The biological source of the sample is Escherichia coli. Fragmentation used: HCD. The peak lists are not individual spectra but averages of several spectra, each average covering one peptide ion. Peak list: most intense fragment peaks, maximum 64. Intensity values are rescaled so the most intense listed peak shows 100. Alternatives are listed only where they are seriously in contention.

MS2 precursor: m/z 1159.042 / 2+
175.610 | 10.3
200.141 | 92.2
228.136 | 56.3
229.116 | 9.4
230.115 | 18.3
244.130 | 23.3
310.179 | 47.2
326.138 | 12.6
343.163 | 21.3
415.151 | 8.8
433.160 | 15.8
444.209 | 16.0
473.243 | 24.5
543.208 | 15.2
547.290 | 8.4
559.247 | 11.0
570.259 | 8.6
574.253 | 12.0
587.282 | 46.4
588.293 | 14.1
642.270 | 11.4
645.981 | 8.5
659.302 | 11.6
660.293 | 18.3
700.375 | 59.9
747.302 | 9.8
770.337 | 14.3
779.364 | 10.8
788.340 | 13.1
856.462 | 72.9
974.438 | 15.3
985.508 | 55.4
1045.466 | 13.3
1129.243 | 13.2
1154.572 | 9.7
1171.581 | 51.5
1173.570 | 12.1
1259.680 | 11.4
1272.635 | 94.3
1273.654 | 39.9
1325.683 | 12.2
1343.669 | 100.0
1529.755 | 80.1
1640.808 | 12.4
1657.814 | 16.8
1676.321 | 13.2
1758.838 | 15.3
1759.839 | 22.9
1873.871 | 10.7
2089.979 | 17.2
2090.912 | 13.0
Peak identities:
- y2, 310.179
- y3, 473.243
- y4, 587.282
- y5, 700.375
- y7, 856.462
- y8, 985.508
- y9, 1171.581
- y10, 1272.635
- y11, 1343.669
- y12, 1529.755
- y13, 1657.814
- y14, 1758.838
- y15, 1873.871
- y17, 2089.979
- b2, 228.136
- b3, 343.163
- b4, 444.209
- b5, 559.247
- b6, 660.293
- b7, 788.340
- b8, 974.438
- b9, 1045.466
- y4-17, 570.259
- y9-17, 1154.572
- y11-18, 1325.683
- y13-17, 1640.808
- b3-17, 326.138
- b6-18, 642.270
- b7-18, 770.337
- a2, 200.141
- internal ID, 229.116
- internal TQ, 230.115
- internal DTDT, 433.160
- y4+i, 588.293
- y10+i, 1273.654
- y14+i, 1759.839
Putative peptide: NIDTDTQWATWEGVLNYYK
ID confidence: high
Not ruled out: n/a
Modified residues: none
Calculated mass: 2316.0699 Da
Intensity explained: 86%
Protein match: Fructose-bisphosphate aldolase class 2 (fbaA, P0AB71)
Position in protein: 287-305
Species: Escherichia coli
Order not fixed by the main ion series: N1-I2, G13-V14, Y18-K19